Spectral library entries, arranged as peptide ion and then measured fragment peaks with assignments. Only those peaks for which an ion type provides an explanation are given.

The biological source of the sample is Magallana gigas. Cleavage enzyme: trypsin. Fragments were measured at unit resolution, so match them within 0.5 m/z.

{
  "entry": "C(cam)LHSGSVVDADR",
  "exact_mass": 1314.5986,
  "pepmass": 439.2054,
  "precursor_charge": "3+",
  "moz": [288.29, 348.41, 361.28, 371.33, 420.85, 476.25, 477.31, 478.40, 513.57, 642.33, 723.36, 741.36, 742.37],
  "intensity": [33, 9, 17, 23, 89, 100, 12, 22, 49, 7, 9, 48, 9],
  "annotation": ["y(5)++", "y(10)+++", "y(3)", "b(7)++", "b(8)++", "y(4)", "y(4) iso1", "b(9)++", "b(10)++", "b(6)", "b(7)-H2O", "b(7)", "b(7) iso1"]
}
Estimated probability: 95%

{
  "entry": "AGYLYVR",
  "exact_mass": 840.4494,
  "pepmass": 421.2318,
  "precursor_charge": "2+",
  "moz": [136.12, 175.14, 274.26, 292.21, 357.33, 405.34, 406.17, 412.04, 437.29, 438.30, 550.33, 568.27, 667.34, 713.42, 770.51],
  "intensity": [11, 10, 13, 24, 54, 50, 8, 100, 83, 8, 53, 11, 8, 15, 6],
  "annotation": ["imm. Y", "y(1)", "y(2)", "b(3)", "y(5)++", "b(4)", "b(4) iso1", "precursor-H2O++", "y(3)", "y(3) iso1", "y(4)", "b(5)", "b(6)", "y(5)", "y(6)"]
}
Estimated probability: 99%

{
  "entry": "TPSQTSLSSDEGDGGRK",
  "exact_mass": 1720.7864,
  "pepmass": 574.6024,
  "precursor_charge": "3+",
  "moz": [199.10, 295.23, 359.87, 417.31, 502.79, 504.31, 541.13, 589.32, 604.44, 654.92, 762.51, 788.50, 811.06],
  "intensity": [7, 9, 13, 16, 40, 14, 100, 9, 27, 63, 94, 7, 10],
  "annotation": ["b(2)", "y(6)++", "y(7)++", "y(4) or y(8)++", "b(10)++", "y(10)++", "y(16)+++", "y(6)", "y(12)++", "y(13)++", "y(15)++", "b(16)++", "y(16)++"]
}
Estimated probability: 99%

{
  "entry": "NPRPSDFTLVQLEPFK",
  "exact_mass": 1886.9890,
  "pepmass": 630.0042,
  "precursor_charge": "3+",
  "moz": [391.34, 514.92, 520.24, 521.30, 564.54, 611.42, 685.14, 749.67, 761.45, 762.50, 860.52, 871.60],
  "intensity": [23, 39, 43, 17, 46, 11, 100, 48, 29, 17, 16, 23],
  "annotation": ["y(3)", "b(9)++", "y(4)", "y(4) iso1", "b(10)++", "y(10)++", "b(12)++", "b(13)++", "y(6)", "y(6) iso1", "y(7)", "b(15)++"]
}
Estimated probability: 98%